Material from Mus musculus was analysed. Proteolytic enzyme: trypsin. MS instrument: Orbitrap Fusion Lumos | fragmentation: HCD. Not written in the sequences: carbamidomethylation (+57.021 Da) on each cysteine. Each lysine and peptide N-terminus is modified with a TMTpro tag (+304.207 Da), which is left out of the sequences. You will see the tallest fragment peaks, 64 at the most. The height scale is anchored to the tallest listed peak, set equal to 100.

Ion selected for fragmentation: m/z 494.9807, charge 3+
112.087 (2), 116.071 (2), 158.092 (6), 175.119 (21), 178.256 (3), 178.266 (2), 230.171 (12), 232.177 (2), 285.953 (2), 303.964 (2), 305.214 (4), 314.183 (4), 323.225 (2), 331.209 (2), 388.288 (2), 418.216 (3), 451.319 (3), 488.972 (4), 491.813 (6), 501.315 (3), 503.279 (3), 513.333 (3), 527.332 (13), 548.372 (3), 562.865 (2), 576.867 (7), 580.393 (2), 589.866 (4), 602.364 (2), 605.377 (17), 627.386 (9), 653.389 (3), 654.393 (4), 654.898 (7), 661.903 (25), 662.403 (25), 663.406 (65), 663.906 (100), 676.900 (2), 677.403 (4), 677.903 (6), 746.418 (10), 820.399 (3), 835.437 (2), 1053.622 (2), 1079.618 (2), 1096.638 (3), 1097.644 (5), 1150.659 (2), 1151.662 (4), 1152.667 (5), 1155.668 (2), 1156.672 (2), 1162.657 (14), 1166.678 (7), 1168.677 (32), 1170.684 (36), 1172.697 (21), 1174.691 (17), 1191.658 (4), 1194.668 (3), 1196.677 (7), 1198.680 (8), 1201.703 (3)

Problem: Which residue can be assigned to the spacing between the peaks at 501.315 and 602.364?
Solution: The step is 101.049; threonine (T) has residue mass 101.048 and matches it.

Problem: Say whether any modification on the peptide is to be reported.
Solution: Nope.

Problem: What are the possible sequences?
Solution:
* KGSTAVGVR (prob. 99%)

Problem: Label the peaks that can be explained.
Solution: {"imm. R-17": 112.087, "y1-17": 158.092, "y1": 175.119, "whole tag": 305.214, "y3-17": 314.183, "y3": 331.209, "precursor-18^3": 488.972, "b4^2": 491.813, "y5": 501.315, "b5^2": 527.332, "b6^2": 576.867, "y6": 602.364, "b7^2": 605.377, "y8": 746.418}

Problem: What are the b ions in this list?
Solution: b4, b5, b6 and b7.